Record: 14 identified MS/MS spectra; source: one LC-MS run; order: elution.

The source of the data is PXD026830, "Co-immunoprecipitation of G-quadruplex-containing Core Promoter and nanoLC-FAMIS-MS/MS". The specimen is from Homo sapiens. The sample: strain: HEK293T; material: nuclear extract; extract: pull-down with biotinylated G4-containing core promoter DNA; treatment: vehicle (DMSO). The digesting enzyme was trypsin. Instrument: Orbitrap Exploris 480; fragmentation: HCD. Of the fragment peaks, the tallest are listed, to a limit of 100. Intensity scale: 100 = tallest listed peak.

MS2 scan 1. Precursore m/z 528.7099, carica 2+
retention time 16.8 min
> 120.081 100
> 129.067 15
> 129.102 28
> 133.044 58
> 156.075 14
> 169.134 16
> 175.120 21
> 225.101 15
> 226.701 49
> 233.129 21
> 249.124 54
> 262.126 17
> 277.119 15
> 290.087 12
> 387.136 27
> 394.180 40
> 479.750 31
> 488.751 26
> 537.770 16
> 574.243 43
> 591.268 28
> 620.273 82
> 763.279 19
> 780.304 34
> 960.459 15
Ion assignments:
y_3: 394.180
y_5: 620.273
y_6: 780.304
b_2: 277.119
y_1-H2O: 129.102
y_6-NH3: 763.279
a_2: 249.124
int EC[Carbamidomethyl]P: 387.136
imm(F): 120.081
imm(C(cam)): 133.044
Interpretation: FEC[Carbamidomethyl]PEC[Carbamidomethyl]SK, 90%
Modifications: carbamidomethylation on C3 and carbamidomethylation on C6
Precursor mass error: +0.0 ppm

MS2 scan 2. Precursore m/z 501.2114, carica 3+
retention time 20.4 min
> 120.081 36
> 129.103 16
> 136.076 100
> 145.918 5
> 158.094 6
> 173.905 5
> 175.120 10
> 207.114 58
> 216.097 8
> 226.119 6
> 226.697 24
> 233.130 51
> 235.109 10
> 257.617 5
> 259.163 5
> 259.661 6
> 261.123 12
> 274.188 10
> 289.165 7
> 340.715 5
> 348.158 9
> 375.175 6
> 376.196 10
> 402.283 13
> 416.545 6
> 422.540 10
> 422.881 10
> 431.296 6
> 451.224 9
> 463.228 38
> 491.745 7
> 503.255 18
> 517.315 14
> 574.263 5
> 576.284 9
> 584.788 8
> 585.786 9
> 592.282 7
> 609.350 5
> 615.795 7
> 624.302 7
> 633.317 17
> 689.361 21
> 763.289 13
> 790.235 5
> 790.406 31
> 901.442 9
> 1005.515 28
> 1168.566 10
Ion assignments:
y_1: 175.120
y_3: 289.165
y_4: 376.196
y_5: 463.228
y_6: 592.282
b_3: 375.175
b_7: 763.289
y_1-NH3: 158.094
y_6-H2O: 574.263
b_2-H2O: 226.119
imm(F): 120.081
Interpretation: DKMEGSDFESSGGR, 90%
Modifications: none
Precursor mass error: -1.8 ppm
Apparently also in the isolation window: AYPYSQTGDDKVR, 3+, precursor 500.58. Ions: b_2 235.109, y_2 274.188, y_3 402.283, y_4 517.315, y_6 689.361, y_7 790.406, y_10 1168.566

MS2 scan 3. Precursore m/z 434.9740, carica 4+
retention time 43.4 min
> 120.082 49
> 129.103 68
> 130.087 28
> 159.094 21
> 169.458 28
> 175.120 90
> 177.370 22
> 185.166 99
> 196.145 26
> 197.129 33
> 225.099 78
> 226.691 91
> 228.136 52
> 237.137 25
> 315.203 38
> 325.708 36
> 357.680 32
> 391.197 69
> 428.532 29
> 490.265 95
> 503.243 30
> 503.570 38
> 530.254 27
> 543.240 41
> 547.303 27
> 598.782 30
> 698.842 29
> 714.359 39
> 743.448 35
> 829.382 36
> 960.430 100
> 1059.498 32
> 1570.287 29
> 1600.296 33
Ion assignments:
y_1: 175.120
y_3: 391.197
y_4: 490.265
y_6: 714.359
y_6(2+): 357.680
y_7: 829.382
y_8: 960.430
y_9: 1059.498
y_9(2+): 530.254
y_10(2+): 598.782
y_11(3+): 428.532
y_12(2+): 698.842
a_2: 185.166
int SH: 225.099
int VQ: 228.136
int HV: 237.137
Interpretation: IVQLSHVMDSHVSER, 99%
Modifications: none
Precursor mass error: -0.4 ppm

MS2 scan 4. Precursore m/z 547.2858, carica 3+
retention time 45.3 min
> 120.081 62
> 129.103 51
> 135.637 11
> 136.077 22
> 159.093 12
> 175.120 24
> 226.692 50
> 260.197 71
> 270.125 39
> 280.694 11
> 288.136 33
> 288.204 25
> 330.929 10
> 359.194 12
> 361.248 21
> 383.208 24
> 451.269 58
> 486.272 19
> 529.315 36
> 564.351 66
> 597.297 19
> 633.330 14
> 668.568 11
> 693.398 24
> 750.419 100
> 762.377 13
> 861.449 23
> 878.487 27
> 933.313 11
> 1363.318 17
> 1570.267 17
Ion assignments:
y_1: 175.120
y_2: 288.204
y_3: 451.269
y_4: 564.351
y_5: 693.398
y_6: 750.419
y_7: 878.487
b_2(2+): 129.103
b_4: 486.272
b_5: 633.330
b_6: 762.377
y_7-NH3: 861.449
imm(F): 120.081
imm(Y): 136.077
Interpretation: KKNDFEQGELYLR, 99%
Modifications: none
Precursor mass error: -0.6 ppm

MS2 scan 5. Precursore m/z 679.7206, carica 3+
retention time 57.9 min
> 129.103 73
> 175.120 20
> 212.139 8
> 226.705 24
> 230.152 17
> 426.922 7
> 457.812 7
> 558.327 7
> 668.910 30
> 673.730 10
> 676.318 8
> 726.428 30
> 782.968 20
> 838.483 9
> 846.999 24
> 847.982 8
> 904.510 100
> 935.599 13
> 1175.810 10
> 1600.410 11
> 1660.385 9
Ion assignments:
y_1: 175.120
y_8: 935.599
y_12(2+): 668.910
y_13(2+): 726.428
y_14(2+): 782.968
y_15(2+): 846.999
y_16(2+): 904.510
b_2: 230.152
y_15-NH3(2+): 838.483
b_2-H2O: 212.139
Interpretation: TKDQLDSTGRPLVILPQR, 90%
Modifications: none
Precursor mass error: +1.0 ppm

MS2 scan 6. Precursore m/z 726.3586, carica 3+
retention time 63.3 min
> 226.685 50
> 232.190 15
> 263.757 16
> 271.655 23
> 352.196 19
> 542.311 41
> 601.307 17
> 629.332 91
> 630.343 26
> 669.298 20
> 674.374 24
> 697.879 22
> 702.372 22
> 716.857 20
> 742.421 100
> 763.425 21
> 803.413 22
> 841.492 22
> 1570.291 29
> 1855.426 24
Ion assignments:
y_5: 542.311
y_5(2+): 271.655
y_6: 629.332
y_7: 742.421
y_8: 841.492
b_6: 702.372
b_7: 803.413
a_6: 674.374
Interpretation: RGNLNFTC[Carbamidomethyl]DGNSVISPVGNR, 90%
Modifications: carbamidomethylation on C8
Precursor mass error: +4.4 ppm

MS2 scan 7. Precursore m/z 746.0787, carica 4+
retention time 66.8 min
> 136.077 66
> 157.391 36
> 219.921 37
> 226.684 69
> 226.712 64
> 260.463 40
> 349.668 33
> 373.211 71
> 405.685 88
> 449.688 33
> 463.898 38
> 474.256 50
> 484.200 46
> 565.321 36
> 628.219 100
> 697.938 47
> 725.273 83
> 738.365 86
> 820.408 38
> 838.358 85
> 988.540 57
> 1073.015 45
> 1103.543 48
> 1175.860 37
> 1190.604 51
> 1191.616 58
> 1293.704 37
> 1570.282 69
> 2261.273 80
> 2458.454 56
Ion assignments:
y_3: 373.211
y_4: 474.256
y_9: 988.540
y_11: 1190.604
y_14(2+): 738.365
b_5: 628.219
b_6: 725.273
b_7: 838.358
b_8(2+): 484.200
imm(Y): 136.077
y_11+i: 1191.616
Interpretation: C[Carbamidomethyl]SHQDPIESSDSYGDLSDASDLKTPEK, 90%
Modifications: carbamidomethylation on C1
Precursor mass error: -0.8 ppm

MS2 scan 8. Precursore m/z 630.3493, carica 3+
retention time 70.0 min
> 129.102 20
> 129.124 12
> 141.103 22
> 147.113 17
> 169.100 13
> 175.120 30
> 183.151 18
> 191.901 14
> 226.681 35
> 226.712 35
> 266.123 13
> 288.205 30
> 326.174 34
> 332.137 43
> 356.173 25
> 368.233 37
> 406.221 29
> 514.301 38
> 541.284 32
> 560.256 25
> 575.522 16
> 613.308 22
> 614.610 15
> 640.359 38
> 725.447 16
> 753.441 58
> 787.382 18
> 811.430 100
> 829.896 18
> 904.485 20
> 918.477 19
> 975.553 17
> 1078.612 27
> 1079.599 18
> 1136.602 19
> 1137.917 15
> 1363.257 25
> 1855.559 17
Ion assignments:
y_1: 175.120
y_2: 288.205
y_4: 514.301
y_7: 811.430
y_7(2+): 406.221
y_10: 1136.602
b_4: 541.284
b_5: 640.359
b_6: 753.441
b_9: 1078.612
a_6: 725.447
int PA-CO: 141.103
int PA: 169.100
int PLD: 326.174
Interpretation: RQQQVLPLDPAEPEIR, 90%
Modifications: none
Precursor mass error: +5.0 ppm

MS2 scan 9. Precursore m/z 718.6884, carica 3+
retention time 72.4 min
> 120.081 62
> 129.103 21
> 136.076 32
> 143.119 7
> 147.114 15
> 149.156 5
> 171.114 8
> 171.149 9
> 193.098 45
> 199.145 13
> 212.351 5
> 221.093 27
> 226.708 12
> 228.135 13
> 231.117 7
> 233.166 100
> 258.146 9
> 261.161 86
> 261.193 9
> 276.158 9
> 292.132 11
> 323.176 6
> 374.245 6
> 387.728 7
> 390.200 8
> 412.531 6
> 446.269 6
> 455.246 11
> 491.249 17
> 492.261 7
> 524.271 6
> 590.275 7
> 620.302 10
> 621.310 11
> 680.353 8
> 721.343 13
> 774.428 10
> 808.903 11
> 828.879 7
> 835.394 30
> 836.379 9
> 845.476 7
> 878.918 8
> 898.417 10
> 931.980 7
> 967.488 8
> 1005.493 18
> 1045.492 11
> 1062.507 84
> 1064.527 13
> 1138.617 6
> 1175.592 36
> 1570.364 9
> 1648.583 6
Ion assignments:
y_1: 147.114
y_2: 276.158
y_7: 774.428
y_7(2+): 387.728
y_8: 845.476
y_14(2+): 808.903
y_16(2+): 931.980
y_17(2+): 967.488
b_2: 221.093
b_3: 292.132
y_1-H2O: 129.103
y_2-H2O: 258.146
a_2: 193.098
int AFVH: 455.246
imm(F): 120.081
imm(Y): 136.076
Interpretation: GYAFVHFETQEAADKAIEK, 90%
Modifications: none
Precursor mass error: +0.2 ppm
Apparently also in the isolation window: LFIGGLNTETNEK, 2+, precursor 718.38. Ions: b_2 261.161, b_3 374.245, y_3 390.200, y_4 491.249, y_6 721.343, y_9 1005.493, y_10 1062.507, y_11 1175.592

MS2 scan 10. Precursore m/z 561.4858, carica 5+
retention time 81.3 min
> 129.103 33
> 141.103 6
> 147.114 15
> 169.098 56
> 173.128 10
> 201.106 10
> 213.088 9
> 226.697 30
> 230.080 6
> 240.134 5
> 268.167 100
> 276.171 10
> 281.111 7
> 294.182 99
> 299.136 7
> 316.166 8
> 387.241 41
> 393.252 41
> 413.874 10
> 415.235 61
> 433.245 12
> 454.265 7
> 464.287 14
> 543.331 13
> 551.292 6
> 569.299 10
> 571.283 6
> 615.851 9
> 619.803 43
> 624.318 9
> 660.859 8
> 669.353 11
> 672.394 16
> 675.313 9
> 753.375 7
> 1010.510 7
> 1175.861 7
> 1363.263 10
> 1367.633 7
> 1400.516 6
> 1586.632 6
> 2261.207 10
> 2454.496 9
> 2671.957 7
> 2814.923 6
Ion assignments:
y_1: 147.114
y_5: 624.318
y_6: 753.375
y_8: 1010.510
y_9(2+): 571.283
y_10(2+): 619.803
y_11: 1367.633
b_12(2+): 669.353
y_1-H2O: 129.103
y_11-H2O(2+): 675.313
b_4-H2O: 454.265
b_5-NH3: 569.299
b_12-NH3(2+): 660.859
Interpretation: KLETNPDIKPSNVEPMEKEFGLC[Carbamidomethyl]K, 90%
Modifications: carbamidomethylation on C23
Precursor mass error: -0.2 ppm

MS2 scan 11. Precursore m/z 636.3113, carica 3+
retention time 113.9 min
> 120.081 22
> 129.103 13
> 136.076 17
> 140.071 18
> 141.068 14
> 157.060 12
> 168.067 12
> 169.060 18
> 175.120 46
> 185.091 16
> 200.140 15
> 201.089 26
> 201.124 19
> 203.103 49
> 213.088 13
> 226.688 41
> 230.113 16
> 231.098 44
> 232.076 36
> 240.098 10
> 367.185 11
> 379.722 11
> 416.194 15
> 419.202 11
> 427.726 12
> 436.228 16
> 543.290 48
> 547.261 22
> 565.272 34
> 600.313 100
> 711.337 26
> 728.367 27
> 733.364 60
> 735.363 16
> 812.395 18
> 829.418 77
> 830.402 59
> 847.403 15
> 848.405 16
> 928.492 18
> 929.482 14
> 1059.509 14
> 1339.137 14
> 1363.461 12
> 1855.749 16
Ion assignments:
y_1: 175.120
y_5: 543.290
y_6: 600.313
y_7: 728.367
y_8: 829.418
y_9: 928.492
y_10: 1059.509
b_2: 232.076
b_8: 848.405
y_7-NH3: 711.337
y_8-NH3: 812.395
b_8-H2O: 830.402
int EA: 201.089
int LS: 201.124
int TQ: 230.113
Interpretation: AC[Carbamidomethyl]LSLMTAMVTQGPEAAR, 90%
Modifications: carbamidomethylation on C2
Precursor mass error: +0.5 ppm

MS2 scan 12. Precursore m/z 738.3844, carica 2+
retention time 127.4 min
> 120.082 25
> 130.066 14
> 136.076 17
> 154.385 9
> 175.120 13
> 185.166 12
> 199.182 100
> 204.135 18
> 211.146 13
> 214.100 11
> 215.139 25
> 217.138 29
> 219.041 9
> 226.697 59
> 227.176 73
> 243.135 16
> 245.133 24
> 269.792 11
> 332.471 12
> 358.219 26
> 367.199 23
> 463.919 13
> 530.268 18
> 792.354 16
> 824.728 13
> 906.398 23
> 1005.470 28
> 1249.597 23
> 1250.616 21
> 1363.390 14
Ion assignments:
y_2: 204.135
y_3: 367.199
y_4: 530.268
y_6: 792.354
y_7: 906.398
y_8: 1005.470
y_10: 1249.597
b_2: 227.176
b_3: 358.219
a_2: 199.182
int IM-CO: 217.138
int IM: 245.133
imm(F): 120.082
imm(Y): 136.076
Interpretation: LIMLVNDFYYGK, 99%
Modifications: none
Precursor mass error: +0.8 ppm

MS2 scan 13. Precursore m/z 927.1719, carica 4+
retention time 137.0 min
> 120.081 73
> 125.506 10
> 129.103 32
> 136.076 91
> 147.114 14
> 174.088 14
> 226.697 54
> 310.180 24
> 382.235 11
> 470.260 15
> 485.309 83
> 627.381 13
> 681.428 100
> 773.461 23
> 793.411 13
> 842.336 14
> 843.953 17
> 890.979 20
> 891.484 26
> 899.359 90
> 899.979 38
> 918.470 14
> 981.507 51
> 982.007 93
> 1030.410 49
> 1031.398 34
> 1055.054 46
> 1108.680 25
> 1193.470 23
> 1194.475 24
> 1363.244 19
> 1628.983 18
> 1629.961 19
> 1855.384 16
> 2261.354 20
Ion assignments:
y_1: 147.114
y_2: 310.180
y_6: 842.336
y_7: 899.359
y_8: 1030.410
y_9: 1193.470
b_7: 773.461
b_17(2+): 899.979
b_18(2+): 981.507
b_19(2+): 1055.054
y_1-H2O: 129.103
b_17-H2O(2+): 890.979
b_17-NH3(2+): 891.484
imm(F): 120.081
imm(Y): 136.076
b_18(2+)+i: 982.007
y_9+i: 1194.475
Interpretation: VKLDFVAPATGAHNYTLYFMSDAYMGC[Carbamidomethyl]DQEYK, 90%
Modifications: carbamidomethylation on C27
Precursor mass error: -1.1 ppm

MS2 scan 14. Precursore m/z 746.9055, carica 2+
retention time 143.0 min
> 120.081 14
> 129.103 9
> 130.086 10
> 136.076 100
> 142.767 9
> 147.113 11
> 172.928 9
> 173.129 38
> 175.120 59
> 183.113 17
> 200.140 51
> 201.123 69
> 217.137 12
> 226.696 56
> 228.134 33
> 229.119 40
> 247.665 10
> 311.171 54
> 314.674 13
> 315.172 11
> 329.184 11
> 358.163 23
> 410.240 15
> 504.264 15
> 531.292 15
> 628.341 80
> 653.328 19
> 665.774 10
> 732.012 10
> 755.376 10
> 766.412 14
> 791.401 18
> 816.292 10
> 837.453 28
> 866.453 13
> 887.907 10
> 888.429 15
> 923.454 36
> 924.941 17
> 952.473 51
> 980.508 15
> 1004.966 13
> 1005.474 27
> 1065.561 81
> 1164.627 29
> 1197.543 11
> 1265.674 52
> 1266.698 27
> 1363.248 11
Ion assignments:
y_1: 175.120
y_5: 653.328
y_6: 766.412
y_7: 837.453
y_8: 952.473
y_9: 1065.561
y_10: 1164.627
y_11: 1265.674
b_2: 228.134
b_3: 329.184
b_3-H2O: 311.171
b_4-H2O: 410.240
a_2: 200.140
int TV-CO: 173.129
int TV-H2O: 183.113
int TV: 201.123
int LD: 229.119
imm(Y): 136.076
Interpretation: NLTVLDAIYEVSR, 99%
Modifications: none
Precursor mass error: +2.1 ppm